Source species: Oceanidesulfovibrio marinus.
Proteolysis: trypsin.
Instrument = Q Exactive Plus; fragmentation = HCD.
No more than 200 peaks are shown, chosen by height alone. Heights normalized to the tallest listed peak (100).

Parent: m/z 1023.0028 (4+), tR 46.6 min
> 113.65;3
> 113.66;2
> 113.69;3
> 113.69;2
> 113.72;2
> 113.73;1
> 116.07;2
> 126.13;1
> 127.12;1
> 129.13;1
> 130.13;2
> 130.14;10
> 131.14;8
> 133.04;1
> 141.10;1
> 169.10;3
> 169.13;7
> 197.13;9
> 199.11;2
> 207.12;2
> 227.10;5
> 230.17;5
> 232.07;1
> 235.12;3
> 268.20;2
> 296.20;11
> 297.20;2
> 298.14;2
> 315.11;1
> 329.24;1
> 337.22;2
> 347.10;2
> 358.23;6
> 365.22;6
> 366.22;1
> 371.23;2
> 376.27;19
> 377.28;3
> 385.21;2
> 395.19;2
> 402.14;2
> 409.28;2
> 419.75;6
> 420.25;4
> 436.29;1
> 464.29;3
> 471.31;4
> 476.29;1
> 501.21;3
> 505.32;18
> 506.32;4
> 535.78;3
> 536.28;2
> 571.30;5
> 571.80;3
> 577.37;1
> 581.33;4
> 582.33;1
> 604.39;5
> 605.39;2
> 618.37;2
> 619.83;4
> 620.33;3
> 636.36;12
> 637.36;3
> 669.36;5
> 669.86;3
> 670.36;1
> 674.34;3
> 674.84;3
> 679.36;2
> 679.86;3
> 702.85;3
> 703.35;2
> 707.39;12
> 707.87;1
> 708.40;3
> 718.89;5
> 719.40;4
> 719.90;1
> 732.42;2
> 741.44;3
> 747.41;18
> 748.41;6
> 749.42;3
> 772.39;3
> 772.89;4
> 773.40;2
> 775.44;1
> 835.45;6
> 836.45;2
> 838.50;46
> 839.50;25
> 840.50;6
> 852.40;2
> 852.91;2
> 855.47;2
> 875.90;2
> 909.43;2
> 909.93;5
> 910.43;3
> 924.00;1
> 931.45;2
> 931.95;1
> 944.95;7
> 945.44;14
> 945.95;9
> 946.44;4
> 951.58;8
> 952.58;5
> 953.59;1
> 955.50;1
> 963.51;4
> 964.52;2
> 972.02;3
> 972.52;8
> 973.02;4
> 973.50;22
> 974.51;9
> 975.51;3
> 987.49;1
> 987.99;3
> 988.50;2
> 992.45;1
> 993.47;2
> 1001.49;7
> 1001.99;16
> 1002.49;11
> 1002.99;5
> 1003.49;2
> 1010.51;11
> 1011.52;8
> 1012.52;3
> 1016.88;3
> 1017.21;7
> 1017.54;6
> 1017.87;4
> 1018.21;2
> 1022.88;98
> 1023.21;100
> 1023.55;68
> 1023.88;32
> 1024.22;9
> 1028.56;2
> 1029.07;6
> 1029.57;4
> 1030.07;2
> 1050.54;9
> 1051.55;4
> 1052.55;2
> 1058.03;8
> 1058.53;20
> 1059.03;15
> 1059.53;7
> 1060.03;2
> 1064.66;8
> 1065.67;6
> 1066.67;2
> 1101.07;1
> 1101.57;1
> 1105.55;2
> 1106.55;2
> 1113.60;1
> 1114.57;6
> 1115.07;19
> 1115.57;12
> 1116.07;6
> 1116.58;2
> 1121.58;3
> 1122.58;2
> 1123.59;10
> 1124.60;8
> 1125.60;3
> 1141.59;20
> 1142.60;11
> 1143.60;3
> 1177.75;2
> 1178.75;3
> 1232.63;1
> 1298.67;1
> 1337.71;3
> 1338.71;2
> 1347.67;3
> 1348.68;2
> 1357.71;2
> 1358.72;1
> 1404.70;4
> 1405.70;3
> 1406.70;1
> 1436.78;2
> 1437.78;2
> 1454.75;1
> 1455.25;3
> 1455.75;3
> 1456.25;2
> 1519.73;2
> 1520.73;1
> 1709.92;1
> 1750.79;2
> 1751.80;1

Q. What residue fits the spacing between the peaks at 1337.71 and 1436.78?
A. The two peaks differ by 99.07; this matches valine (V), residue mass 99.07.

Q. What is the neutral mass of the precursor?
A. 4087.982 Da [(m/z − 1.00728) × 4].

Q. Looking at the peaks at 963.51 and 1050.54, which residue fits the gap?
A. gap=87.03; residue=serine (S); residue mass=87.03

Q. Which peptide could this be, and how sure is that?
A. (tmt)-VTSTEPEPAPVVLGDVSC(cam)ATVC(cam)ADGPEASQQAMEK(tmt)
Confidence in the match: confident

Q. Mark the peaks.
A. reporter ion = 126.13; reporter ion = 127.12; reporter ion = 129.13; reporter ion = 130.13; reporter ion = 130.14; reporter ion = 131.14; immonium C(cam) = 133.04; cleaved tag = 230.17; int(PVV) = 296.20; int(PVV) isotope = 297.20; int(EPA) = 298.14; b1 = 329.24; int(C(cam)AD) = 347.10; int(PAPV) = 365.22; int(PAPV) isotope = 366.22; y1 = 376.27; y1 isotope = 377.28; int(VLGD) = 385.21; int(PEPA) = 395.19; int(PVVL) = 409.28; int(PAPVV) = 464.29; y2 = 505.32; y2 isotope = 506.32; int(PAPVVL) = 577.37; int(PVVLGD) = 581.33; int(PVVLGD) isotope = 582.33; b4 = 618.37; y3 = 636.36; y3 isotope = 637.36; y10(2+) = 674.34; y10(2+) isotope = 674.84; y11(2+) = 702.85; y11(2+) isotope = 703.35; y4 = 707.39; y4 isotope = 708.40; b5 = 747.41; b5 isotope = 748.41; b5 2nd isotope = 749.42; y5 = 835.45; y5 isotope = 836.45; y14(2+) = 875.90; b7-H2O = 955.50; y6 = 963.51; y6 isotope = 964.52; b7 = 973.50; b7 isotope = 974.51; b7 2nd isotope = 975.51; y7 = 1050.54; y7 isotope = 1051.55; y7 2nd isotope = 1052.55; a9 = 1113.60; y8 = 1121.58; y8 isotope = 1122.58; b9 = 1141.59; b9 isotope = 1142.60; b9 2nd isotope = 1143.60; b11 = 1337.71; b11 isotope = 1338.71; y10 = 1347.67; y10 isotope = 1348.68; y11 = 1404.70; y11 isotope = 1405.70; y11 2nd isotope = 1406.70; b12 = 1436.78; b12 isotope = 1437.78; y12 = 1519.73; y12 isotope = 1520.73; y14 = 1750.79; y14 isotope = 1751.80

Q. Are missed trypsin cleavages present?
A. The peptide contains none.

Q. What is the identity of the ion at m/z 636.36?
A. At m/z 636.36 the ion is y3, which denotes the last 3 residues (MEK), charge 1+.

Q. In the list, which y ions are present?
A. y1, y2, y3, y4, y5, y6, y7, y8, y10, y11, y12 and y14.